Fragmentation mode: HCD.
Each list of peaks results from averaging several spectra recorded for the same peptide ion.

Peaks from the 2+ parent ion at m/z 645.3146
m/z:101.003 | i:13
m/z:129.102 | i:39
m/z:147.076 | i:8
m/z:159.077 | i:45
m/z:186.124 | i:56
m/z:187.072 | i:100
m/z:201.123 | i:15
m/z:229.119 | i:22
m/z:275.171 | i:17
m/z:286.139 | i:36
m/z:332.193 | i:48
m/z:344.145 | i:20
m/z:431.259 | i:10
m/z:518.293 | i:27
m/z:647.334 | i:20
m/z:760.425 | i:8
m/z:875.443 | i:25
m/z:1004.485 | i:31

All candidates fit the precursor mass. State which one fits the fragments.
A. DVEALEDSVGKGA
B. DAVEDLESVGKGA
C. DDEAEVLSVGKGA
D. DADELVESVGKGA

Pick B, DAVEDLESVGKGA. Matches (b and y ions) = 7 for A, 11 for B, 5 for C and 7 for D.

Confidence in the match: 99%
Peak assignments: b(2) at 187.072; int GK at 186.124; y(4) at 332.193; a(2) at 159.077; b(3) at 286.139; y(10) at 1004.485; y(6) at 518.293; y(9) at 875.443; int VE at 229.119; int VED at 344.145; y(7) at 647.334; y(3) at 275.171; int VE-CO at 201.123; y(5) at 431.259; y(2) at 147.076; y(8) at 760.425